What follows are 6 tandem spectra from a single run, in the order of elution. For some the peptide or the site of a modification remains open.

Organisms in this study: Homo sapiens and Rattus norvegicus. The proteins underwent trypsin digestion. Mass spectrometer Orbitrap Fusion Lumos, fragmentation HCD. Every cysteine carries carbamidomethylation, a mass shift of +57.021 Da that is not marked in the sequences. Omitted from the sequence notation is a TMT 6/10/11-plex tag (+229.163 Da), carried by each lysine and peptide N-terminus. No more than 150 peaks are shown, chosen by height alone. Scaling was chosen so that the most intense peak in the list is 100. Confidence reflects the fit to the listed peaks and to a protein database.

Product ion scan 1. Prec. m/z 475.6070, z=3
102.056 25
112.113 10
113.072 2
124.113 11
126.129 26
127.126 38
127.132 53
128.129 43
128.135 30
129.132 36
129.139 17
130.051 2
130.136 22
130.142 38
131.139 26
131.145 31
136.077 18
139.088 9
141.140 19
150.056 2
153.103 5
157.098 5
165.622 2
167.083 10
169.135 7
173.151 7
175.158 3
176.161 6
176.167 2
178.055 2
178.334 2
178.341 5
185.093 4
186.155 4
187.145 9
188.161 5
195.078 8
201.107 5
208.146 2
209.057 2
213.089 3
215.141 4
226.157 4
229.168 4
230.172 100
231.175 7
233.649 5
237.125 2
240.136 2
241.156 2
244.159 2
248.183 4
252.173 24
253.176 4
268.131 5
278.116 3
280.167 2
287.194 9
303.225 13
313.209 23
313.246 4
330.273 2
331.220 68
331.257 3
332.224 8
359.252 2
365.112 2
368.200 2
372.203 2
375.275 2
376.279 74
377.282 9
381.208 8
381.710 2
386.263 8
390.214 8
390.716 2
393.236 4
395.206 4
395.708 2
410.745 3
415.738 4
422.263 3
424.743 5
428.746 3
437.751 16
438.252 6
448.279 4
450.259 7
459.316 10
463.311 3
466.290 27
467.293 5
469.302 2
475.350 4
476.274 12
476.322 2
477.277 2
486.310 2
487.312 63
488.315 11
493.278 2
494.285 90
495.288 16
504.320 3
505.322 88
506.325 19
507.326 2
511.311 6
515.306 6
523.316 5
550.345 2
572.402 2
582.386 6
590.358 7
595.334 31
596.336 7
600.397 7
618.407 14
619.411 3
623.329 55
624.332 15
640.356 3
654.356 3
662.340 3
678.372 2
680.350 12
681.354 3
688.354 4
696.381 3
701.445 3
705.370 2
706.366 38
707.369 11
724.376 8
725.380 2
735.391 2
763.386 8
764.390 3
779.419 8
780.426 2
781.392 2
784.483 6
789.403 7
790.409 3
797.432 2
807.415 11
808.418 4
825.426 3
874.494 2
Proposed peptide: TYETT(-h2o)LEK
ID confidence: 55%
Next best: TYET(-h2o)TLEK, 30%
Peak assignments under the best match:
376.28 y1
505.32 y2
618.41 y3
701.45 y4
331.22 b1
494.29 b2
623.33 b3
724.38 b4
807.42 b5
359.25 y1-17
487.31 y2-18
244.16 y2-18^2
600.40 y3-18
784.48 y5-18
393.24 y5-17^2
706.37 b4-18
789.40 b5-18
303.23 a1
466.29 a2
595.33 a3
696.38 a4
779.42 a5
157.10 internal-TT(-h2o)-28
167.08 internal-TT(-h2o)-18
185.09 internal-TT(-h2o)
102.06 E immonium
136.08 Y immonium
230.17 cleaved tag
126.13 tag reporter
127.13 tag reporter
127.13 tag reporter
128.13 tag reporter
128.14 tag reporter
129.13 tag reporter
129.14 tag reporter
130.14 tag reporter
130.14 tag reporter
131.14 tag reporter
131.15 tag reporter
231.18 cleaved tag iso1
332.22 b1 iso1
377.28 y1 iso1
467.29 a2 iso1
488.32 y2-18 iso1
495.29 b2 iso1
506.33 y2 iso1
507.33 y2 iso2
596.34 a3 iso1
619.41 y3 iso1
624.33 b3 iso1
707.37 b4-18 iso1
725.38 b4 iso1
780.43 a5 iso1
790.41 b5-18 iso1
808.42 b5 iso1

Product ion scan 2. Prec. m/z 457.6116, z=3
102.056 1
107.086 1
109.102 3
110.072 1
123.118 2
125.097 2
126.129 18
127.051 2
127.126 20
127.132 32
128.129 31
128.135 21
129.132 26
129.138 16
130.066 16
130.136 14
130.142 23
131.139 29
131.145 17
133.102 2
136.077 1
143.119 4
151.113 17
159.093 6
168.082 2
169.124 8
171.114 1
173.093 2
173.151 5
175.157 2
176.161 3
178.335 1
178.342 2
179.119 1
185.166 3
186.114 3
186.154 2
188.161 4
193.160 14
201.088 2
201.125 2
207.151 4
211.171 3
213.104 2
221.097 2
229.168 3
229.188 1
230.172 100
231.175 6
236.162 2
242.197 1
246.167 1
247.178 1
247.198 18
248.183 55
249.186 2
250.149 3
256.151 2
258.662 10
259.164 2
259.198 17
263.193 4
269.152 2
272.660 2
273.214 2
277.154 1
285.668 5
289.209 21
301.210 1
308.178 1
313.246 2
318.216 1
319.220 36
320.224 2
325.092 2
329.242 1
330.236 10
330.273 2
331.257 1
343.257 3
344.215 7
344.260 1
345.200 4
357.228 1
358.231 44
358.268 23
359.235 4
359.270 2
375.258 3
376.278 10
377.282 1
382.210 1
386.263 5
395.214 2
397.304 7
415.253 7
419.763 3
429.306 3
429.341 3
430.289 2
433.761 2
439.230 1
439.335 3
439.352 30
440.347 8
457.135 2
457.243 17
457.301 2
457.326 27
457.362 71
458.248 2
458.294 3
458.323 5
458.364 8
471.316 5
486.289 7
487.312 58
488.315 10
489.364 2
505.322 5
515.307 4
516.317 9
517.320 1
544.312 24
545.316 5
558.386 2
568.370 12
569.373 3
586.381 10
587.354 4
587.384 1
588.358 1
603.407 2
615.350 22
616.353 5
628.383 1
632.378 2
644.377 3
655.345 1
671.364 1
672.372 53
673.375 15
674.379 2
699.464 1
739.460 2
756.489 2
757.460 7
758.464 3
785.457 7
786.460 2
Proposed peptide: QWAGLVE(-h2o)K
ID confidence: 80%
Next best: none close
Peak assignments:
376.28 y1
487.31 y2
586.38 y3
699.46 y4
756.49 y5
358.23 b1
544.31 b2
615.35 b3
672.37 b4
785.46 b5
358.27 y1-18
568.37 y3-18
739.46 y5-17
655.35 b4-17
330.24 a1
516.32 a2
587.35 a3
644.38 a4
757.46 a5
159.09 W immonium
230.17 cleaved tag
126.13 tag reporter
127.13 tag reporter
127.13 tag reporter
128.13 tag reporter
128.14 tag reporter
129.13 tag reporter
129.14 tag reporter
130.14 tag reporter
130.14 tag reporter
131.14 tag reporter
131.15 tag reporter
231.18 cleaved tag iso1
359.24 b1 iso1
359.27 y1-18 iso1
377.28 y1 iso1
488.32 y2 iso1
517.32 a2 iso1
545.32 b2 iso1
569.37 y3-18 iso1
587.38 y3 iso1
588.36 a3 iso1
616.35 b3 iso1
673.38 b4 iso1
674.38 b4 iso2
758.46 a5 iso1
786.46 b5 iso1

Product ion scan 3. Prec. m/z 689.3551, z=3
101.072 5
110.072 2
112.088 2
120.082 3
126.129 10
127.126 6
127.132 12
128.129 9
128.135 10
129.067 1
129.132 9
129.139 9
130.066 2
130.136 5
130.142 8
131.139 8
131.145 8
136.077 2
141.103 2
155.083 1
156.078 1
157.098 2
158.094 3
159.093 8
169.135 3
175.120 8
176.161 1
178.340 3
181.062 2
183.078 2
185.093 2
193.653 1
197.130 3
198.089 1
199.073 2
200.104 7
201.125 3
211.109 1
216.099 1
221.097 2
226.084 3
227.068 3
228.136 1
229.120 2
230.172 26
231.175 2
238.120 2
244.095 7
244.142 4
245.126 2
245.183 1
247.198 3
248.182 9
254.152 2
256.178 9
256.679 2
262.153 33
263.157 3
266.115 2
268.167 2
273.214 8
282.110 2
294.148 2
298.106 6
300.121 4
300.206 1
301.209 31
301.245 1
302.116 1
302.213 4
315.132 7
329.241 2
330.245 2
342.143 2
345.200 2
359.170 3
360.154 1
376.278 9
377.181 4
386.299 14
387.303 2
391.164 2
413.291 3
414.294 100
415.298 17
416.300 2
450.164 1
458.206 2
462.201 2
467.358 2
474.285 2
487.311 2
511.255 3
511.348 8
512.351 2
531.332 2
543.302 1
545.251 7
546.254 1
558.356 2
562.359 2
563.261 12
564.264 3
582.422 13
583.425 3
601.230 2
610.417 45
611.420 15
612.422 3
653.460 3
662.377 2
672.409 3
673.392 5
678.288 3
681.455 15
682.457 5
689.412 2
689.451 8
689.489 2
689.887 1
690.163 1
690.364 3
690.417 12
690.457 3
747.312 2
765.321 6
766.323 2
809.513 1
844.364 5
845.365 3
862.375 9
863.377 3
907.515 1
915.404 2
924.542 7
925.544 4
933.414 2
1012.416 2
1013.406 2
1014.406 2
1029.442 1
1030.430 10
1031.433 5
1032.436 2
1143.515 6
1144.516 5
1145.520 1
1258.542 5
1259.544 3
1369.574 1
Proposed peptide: no confident match

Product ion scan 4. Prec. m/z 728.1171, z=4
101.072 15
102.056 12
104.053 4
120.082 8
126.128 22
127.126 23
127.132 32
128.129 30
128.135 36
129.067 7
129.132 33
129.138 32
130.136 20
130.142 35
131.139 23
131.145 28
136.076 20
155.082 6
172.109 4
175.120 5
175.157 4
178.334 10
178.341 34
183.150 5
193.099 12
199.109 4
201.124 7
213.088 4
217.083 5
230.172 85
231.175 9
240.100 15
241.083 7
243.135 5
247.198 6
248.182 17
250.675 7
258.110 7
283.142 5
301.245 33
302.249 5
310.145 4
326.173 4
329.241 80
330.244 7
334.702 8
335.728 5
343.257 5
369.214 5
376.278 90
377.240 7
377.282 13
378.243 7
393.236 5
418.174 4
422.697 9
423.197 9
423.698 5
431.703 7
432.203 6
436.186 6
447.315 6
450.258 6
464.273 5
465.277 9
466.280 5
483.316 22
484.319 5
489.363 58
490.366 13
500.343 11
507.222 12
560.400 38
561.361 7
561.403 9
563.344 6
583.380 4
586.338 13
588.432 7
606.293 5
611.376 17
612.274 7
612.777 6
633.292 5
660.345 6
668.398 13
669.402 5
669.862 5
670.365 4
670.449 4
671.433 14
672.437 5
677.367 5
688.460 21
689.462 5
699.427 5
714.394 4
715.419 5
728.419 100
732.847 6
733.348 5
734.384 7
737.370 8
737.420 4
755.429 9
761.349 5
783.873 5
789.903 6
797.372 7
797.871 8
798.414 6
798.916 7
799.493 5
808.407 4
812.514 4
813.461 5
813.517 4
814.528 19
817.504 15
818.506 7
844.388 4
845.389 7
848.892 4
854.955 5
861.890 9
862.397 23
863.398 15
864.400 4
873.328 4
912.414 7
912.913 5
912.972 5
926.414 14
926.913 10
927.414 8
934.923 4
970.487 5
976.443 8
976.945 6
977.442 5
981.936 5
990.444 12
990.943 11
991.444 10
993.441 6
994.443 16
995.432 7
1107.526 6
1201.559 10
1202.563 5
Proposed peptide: VPGQGSSEDDLQEEEQIEQAIK + a sodium ion in place of a proton (+21.982 Da) (site open)
ID confidence: 90%
Next best: none close
Peak assignments:
376.28 y1
489.36 y2
560.40 y3
688.46 y4
817.50 y5
734.38 y10^2
798.41 y11^2
854.96 y12^2
329.24 b1
483.32 b3
611.38 b4
668.40 b5
755.43 b6
1201.56 b10
670.45 y4-18
671.43 y4-17
799.49 y5-18
789.90 y11-17^2
737.42 b6-18
301.25 a1
583.38 a4
970.49 parent^3
283.14 internal-PGQ
101.07 Q immonium
102.06 E immonium
230.17 cleaved tag
126.13 tag reporter
127.13 tag reporter
127.13 tag reporter
128.13 tag reporter
128.14 tag reporter
129.13 tag reporter
129.14 tag reporter
130.14 tag reporter
130.14 tag reporter
131.14 tag reporter
131.15 tag reporter
231.18 cleaved tag iso1
302.25 a1 iso1
330.24 b1 iso1
377.28 y1 iso1
484.32 b3 iso1
490.37 y2 iso1
561.40 y3 iso1
669.40 b5 iso1
672.44 y4-17 iso1
689.46 y4 iso1
798.92 y11^2 iso1
818.51 y5 iso1
1202.56 b10 iso1

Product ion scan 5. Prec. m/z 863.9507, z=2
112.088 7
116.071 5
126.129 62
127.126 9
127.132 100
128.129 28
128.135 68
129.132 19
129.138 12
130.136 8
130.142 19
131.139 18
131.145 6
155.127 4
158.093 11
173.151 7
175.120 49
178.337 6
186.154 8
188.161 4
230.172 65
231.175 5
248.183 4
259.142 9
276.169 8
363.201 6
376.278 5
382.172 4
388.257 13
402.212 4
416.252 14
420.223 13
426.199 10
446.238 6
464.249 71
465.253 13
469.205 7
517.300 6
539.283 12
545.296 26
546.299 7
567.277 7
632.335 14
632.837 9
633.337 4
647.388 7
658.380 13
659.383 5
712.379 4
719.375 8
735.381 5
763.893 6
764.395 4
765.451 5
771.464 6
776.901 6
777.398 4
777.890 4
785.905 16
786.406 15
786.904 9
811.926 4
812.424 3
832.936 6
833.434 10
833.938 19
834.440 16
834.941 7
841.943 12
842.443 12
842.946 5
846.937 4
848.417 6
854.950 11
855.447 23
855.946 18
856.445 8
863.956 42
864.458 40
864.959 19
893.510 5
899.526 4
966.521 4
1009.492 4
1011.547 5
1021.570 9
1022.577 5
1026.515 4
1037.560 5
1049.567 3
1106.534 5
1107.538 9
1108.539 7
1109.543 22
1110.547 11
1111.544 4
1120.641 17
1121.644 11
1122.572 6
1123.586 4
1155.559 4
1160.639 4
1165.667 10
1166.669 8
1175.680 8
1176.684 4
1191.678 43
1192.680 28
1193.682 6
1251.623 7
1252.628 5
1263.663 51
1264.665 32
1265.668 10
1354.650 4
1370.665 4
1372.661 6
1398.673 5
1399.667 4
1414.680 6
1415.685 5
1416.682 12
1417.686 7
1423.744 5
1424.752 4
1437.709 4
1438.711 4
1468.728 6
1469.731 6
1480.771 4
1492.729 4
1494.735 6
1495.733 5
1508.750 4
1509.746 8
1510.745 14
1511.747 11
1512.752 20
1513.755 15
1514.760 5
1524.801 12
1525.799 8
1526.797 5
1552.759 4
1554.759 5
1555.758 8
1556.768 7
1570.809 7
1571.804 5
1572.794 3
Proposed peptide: WELLQQVDTSTR with a sodium ion in place of a proton (+21.982 Da); the site is not settled
ID confidence: 90%
Next best: none close
Peak assignments:
175.12 y1
276.17 y2
363.20 y3
464.25 y4
416.25 b1
545.30 b2
658.38 b3
771.46 b4
899.53 b5
1263.66 b8
158.09 y1-17
259.14 y2-17
446.24 y4-18
388.26 a1
517.30 a2
854.95 parent-18^2
855.45 parent-17^2
863.96 parent^2
112.09 R-17 immonium
230.17 cleaved tag
126.13 tag reporter
127.13 tag reporter
127.13 tag reporter
128.13 tag reporter
128.14 tag reporter
129.13 tag reporter
129.14 tag reporter
130.14 tag reporter
130.14 tag reporter
131.14 tag reporter
131.15 tag reporter
231.18 cleaved tag iso1
465.25 y4 iso1
546.30 b2 iso1
659.38 b3 iso1
855.95 parent-17^2 iso1
856.45 parent-17^2 iso2
864.46 parent^2 iso1
864.96 parent^2 iso2
1264.67 b8 iso1
1265.67 b8 iso2

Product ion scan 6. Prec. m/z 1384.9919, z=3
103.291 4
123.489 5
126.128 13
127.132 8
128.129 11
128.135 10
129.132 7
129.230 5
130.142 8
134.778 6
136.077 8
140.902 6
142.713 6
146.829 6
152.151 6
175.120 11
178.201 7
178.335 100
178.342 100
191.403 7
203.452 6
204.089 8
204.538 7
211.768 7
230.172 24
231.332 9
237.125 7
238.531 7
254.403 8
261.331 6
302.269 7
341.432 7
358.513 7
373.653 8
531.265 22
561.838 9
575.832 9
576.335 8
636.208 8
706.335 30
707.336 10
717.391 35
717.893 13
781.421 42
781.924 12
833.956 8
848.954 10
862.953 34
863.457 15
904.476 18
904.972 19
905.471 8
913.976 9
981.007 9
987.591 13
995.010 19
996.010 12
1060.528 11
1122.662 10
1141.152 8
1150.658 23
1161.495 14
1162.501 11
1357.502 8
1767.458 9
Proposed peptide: ADDKVYPGEQYTYMLLATEEQSPGEGDGNCVTR with an M+1 precursor
ID confidence: 90%
Next best: none close
Peak assignments:
175.12 y1
706.34 y6
1161.50 y11
531.27 b3
987.59 b5
1150.66 b6
575.83 b6^2
717.39 b9^2
781.42 b10^2
862.95 b11^2
995.01 b13^2
1060.53 b14^2
904.48 b12-18^2
1122.66 a6
136.08 Y immonium
230.17 cleaved tag
126.13 tag reporter
127.13 tag reporter
128.13 tag reporter
128.14 tag reporter
129.13 tag reporter
130.14 tag reporter
576.34 b6^2 iso1
707.34 y6 iso1
717.89 b9^2 iso1
781.92 b10^2 iso1
863.46 b11^2 iso1
904.97 b12-18^2 iso1
905.47 b12-18^2 iso2
1162.50 y11 iso1